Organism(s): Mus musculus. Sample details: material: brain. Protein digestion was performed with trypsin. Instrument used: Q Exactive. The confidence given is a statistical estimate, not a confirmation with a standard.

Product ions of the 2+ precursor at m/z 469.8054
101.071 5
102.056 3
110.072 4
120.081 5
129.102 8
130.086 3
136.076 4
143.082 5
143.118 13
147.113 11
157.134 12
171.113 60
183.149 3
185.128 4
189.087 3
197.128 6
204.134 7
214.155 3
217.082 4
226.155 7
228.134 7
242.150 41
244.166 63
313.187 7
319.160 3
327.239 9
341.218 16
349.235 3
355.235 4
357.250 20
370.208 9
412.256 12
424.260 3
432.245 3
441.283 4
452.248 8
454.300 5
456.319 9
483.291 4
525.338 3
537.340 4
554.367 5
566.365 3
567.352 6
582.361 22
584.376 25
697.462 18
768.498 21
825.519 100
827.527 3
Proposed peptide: IGAIQVLPK (confidence 0.50) / LGAIQVLPK (confidence 0.50)
Mass alone cannot separate the I and L versions.
Observed mass: 937.596 Da
Interpreted peaks, assuming the first:
y1 +K: 147.113
y2 +P: 244.166
y3 +L: 357.250
y4 +V: 456.319
y5 +Q: 584.376
y6 +I: 697.462
y6++: 349.235
y7 +A: 768.498
y8 +G: 825.519
b2 +IG: 171.113
b3 +A: 242.150
b4 +I: 355.235
b5 +Q: 483.291
b6 +V: 582.361
y1-H2O: 129.102
y1-NH3: 130.086
y2-H2O: 226.155
y5-NH3: 567.352
a2: 143.118
a3: 214.155
a4: 327.239
a6: 554.367
int. AI-CO: 157.134
int. AI: 185.128
int. QV: 228.134
int. AIQ: 313.187
int. IQV: 341.218
int. GAIQ: 370.208
int. AIQV: 412.256
int. IQVL: 454.300
imm(Q): 101.071